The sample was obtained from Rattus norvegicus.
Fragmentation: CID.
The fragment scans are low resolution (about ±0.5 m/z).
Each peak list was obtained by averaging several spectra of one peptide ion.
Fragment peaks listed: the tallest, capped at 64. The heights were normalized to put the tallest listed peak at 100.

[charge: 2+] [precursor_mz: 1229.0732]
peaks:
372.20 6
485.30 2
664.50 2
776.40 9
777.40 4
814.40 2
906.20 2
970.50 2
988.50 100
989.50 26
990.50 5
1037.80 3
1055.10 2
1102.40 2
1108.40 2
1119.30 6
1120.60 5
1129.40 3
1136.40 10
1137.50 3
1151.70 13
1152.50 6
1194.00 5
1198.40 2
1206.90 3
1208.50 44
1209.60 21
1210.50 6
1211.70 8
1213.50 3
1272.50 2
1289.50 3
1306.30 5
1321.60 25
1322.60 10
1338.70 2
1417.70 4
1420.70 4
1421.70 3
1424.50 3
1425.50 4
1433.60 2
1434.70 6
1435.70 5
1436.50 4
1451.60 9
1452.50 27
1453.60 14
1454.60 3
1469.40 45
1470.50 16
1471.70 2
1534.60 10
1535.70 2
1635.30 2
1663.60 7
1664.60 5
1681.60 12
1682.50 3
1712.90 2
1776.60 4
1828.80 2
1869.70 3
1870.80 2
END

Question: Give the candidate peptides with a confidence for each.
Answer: GC[Carbamidomethyl]DSNFIENVLGYPDFGSIPQK [0.99]

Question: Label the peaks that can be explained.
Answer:
y3	372.20
y4	485.30
y7	776.40
b8-NH3	906.20
y9-H2O	970.50
y9	988.50
y9 13C	989.50
a10	1108.40
b10-NH3	1119.30
y20²⁺	1120.60
b10	1136.40
b10 13C	1137.50
y10	1151.70
y10 13C	1152.50
y11	1208.50
y11 13C	1209.60
b12-NH3	1289.50
b12	1306.30
y12	1321.60
y12 13C	1322.60
y13	1420.70
y13 13C	1421.70
b13-H2O	1451.60
b13-NH3	1452.50
b13-NH3 13C	1453.60
b13	1469.40
b13 13C	1470.50
y14	1534.60
y14 13C	1535.70
b15	1681.60
b15 13C	1682.50
b16	1828.80

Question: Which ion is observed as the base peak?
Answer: m/z 988.50: y9, the last 9 residues (PDFGSIPQK), charge 1+.

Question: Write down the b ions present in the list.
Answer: b10, b12, b13, b15 and b16.

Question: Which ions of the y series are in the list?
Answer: y3, y4, y7, y9, y10, y11, y12, y13, y14 and y20.

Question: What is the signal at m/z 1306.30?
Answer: mz=1306.30; ion=b12; description=the first 12 residues (GCDSNFIENVLG), charge 1+